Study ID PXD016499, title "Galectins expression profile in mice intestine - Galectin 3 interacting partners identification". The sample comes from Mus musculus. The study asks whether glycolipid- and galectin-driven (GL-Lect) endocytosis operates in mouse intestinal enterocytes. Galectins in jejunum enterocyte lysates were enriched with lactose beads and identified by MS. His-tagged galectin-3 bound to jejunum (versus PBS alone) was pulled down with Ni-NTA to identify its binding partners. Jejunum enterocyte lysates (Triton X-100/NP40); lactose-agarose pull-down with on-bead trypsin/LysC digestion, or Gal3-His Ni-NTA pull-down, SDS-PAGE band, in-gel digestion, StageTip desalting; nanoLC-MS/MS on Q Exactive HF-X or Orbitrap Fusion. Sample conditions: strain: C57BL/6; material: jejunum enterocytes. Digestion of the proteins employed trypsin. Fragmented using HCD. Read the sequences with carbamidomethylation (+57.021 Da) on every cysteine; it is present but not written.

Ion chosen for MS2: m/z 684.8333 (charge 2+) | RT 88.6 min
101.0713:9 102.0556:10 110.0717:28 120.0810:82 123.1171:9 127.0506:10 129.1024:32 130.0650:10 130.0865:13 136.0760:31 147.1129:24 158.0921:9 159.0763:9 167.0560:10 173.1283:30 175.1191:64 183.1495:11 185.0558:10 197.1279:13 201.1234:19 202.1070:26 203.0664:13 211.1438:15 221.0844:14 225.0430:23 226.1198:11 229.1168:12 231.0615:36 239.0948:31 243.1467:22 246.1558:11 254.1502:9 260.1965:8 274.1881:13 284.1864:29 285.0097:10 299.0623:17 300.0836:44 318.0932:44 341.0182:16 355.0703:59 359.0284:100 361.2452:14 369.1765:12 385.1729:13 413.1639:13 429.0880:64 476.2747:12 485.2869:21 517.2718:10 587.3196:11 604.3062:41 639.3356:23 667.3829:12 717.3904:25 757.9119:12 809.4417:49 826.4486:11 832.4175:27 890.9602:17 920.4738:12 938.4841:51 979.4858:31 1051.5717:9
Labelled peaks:
147.1129 → y1 +K
260.1965 → y2 +L
361.2452 → y3 +T
476.2747 → y4 +D
639.3356 → y5 +Y
809.4417 → y7 +GI
938.4841 → y8 +E
1051.5717 → y9 +I
231.0615 → b2 +DD
318.0932 → b3 +S
129.1024 → y1-18
130.0865 → y1-17
920.4738 → y8-18
300.0836 → b3-18
413.1639 → b4-18
203.0664 → a2
102.0556 → imm. E
136.0760 → imm. Y
Hits:
1. DDSIEGIYDTLK: 99%
Chemical formula: C59H93N13O24
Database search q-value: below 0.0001
Source protein: Ribonucleoside-diphosphate reductase large subunit (Rrm1, P07742)
Taxon: Mus musculus
Residues the ladder does not order: G6-I7
Likely interfering peptide: GTGGVDTAATGSVFDISNLDR, 3+, precursor 685.00. Ions: b2 159.0763, y1 175.1191, y4 517.2718, y5 604.3062, y6 717.3904, y7 832.4175, y8 979.4858